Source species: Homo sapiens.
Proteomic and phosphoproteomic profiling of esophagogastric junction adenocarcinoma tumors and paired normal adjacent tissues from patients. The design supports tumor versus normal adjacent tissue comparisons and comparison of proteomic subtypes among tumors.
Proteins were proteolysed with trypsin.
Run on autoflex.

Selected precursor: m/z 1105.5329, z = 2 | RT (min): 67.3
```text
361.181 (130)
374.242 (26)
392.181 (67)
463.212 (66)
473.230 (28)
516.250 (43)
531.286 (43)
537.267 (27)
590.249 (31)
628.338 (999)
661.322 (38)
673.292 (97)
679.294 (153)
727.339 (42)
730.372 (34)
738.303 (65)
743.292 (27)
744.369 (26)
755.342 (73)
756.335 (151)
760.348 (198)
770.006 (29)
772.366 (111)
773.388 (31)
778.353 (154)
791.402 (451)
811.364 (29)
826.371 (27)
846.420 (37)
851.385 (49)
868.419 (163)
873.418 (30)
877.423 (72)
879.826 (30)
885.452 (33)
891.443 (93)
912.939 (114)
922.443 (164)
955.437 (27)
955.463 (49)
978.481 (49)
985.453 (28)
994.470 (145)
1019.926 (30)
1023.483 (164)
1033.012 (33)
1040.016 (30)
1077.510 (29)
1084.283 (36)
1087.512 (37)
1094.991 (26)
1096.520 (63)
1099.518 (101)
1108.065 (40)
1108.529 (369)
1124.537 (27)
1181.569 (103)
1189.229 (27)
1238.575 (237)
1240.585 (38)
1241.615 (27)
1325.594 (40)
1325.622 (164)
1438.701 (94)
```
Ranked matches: unknown